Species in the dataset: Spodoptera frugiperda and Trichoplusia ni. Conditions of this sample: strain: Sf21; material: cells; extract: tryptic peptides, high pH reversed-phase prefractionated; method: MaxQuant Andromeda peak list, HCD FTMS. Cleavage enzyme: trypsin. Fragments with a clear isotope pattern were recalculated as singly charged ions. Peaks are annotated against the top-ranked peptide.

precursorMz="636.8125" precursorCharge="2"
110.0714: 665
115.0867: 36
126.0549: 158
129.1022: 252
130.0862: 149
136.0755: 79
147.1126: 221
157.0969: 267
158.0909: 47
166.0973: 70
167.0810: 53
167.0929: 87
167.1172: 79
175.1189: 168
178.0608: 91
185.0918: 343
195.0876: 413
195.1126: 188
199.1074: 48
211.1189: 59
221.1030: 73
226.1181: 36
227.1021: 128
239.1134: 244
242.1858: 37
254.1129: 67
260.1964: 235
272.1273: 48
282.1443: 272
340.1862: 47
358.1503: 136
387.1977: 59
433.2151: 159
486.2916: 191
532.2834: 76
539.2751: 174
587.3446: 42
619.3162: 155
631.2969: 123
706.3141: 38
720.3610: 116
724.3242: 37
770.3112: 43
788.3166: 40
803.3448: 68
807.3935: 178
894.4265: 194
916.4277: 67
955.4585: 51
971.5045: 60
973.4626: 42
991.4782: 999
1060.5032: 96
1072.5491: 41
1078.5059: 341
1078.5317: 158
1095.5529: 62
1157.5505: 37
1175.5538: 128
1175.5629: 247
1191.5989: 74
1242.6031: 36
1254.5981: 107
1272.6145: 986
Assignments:
175.1189: y1+ +R
433.2151: y5+
532.2834: y6+ +V
619.3162: y7+ +S
720.3610: y8+ +T
807.3935: y9+ +S
894.4265: y10+ +S
991.4782: y11+ +P
1078.5059: y12+ +S
1175.5629: y13+ +P
195.1126: b2+ +PP
282.1443: b3+ +S
158.0909: y1-NH3+
973.4626: y11-H2O+
1060.5032: y12-H2O+
1157.5505: y13-H2O+
167.1172: a2+
1272.6145: parent+
Candidates: {"PPSPSSTSVGSGGR": 0.99}
Elemental formula: C51H85N17O21
Precursor mass error: -0.1 ppm
Cleavages seen: 10 of 13
Organism: Spodoptera frugiperda
Order not fixed by the main ion series: G10-G13